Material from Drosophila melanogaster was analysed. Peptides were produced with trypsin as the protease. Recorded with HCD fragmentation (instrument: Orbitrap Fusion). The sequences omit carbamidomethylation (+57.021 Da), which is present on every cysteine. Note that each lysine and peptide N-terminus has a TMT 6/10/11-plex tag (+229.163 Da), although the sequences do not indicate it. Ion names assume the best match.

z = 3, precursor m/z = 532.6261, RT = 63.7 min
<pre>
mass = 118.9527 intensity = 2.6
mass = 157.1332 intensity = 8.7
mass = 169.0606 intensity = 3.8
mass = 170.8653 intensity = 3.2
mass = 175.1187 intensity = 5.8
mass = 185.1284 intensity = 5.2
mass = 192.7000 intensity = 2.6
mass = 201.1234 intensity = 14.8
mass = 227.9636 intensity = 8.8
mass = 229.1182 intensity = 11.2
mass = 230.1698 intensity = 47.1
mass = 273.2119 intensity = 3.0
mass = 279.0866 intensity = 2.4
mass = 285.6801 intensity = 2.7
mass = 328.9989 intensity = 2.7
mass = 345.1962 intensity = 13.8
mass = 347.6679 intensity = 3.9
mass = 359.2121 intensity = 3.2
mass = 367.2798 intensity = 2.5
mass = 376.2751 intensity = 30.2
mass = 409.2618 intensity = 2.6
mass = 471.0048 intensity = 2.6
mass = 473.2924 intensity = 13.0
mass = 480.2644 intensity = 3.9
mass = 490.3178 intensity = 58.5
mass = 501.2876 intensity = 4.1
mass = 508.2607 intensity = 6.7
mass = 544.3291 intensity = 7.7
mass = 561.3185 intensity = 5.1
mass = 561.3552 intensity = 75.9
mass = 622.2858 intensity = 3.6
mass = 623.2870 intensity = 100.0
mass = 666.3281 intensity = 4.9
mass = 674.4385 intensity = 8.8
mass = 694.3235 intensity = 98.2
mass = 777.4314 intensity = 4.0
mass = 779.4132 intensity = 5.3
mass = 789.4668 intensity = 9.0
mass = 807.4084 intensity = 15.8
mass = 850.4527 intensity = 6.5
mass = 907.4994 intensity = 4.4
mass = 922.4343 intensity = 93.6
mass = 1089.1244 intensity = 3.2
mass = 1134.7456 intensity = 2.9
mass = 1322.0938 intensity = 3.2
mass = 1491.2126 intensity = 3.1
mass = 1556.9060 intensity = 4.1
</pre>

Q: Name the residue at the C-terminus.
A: Lysine (K).

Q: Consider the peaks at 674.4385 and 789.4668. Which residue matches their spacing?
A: Gap 115.0283: aspartate (D), residue mass 115.0269.

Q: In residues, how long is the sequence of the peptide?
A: Peptide length = 10 residues.

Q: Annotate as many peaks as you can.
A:
376.2751	y1
490.3178	y2
561.3552	y3
674.4385	y4
789.4668	y5
345.1962	b1
508.2607	b2
623.2870	b3
694.3235	b4
807.4084	b5
922.4343	b6
473.2924	y2-NH3
544.3291	y3-NH3
480.2644	a2
666.3281	a4
779.4132	a5
157.1332	AL-CO internal
185.1284	AL internal
201.1234	LD-CO internal
229.1182	LD internal
230.1698	intact tag

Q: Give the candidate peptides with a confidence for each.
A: DYDALDIANK
Match probability: 99%
Not ruled out: none found

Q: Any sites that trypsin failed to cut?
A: None present.

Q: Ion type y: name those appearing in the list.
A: y1, y2, y3, y4 and y5.